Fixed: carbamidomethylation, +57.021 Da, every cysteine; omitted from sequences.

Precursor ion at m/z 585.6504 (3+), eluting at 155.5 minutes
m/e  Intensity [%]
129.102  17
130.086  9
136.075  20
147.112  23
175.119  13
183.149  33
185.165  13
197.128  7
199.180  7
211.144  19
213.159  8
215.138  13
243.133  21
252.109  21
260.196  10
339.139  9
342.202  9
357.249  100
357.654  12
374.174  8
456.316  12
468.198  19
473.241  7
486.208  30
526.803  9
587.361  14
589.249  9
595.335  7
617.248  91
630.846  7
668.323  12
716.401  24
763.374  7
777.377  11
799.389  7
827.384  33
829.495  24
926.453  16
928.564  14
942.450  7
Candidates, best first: {"NHSFMPIVLEMVPLK": 0.99}
Mods: none | Chemical formula: C81H131N19O20S2 | Calculated mass: 1753.9259 Da | Precursor mass error: +2.0 ppm | Intensity explained: 80% | Cleavages seen: 13 of 14 | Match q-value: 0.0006 | Observed mass: 1753.929 Da | Specificity: one end was not made by the enzyme
Explained peaks: 147.112 y(1), 260.196 y(2), 357.249 y(3), 456.316 y(4), 587.361 y(5), 716.401 y(6), 252.109 b(2), 339.139 b(3), 486.208 b(4), 617.248 b(5), 357.654 b(6)(2+), 827.384 b(7), 926.453 b(8), 129.102 y(1)-H2O, 130.086 y(1)-NH3, 468.198 b(4)-H2O, 799.389 a(7), 183.149 PI-CO internal, 185.165 IV-CO internal, 197.128 VP internal, 211.144 PI internal, 213.159 IV internal, 215.138 LE-CO internal, 243.133 LE internal, 342.202 VLE internal, 374.174 LEM internal, 473.241 VLEM internal

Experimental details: Sample origin: Mus musculus. Recorded for this sample: genotype: wild type. The peptides result from digestion with trypsin. Precursors were fragmented using HCD; instrument: Q Exactive Plus.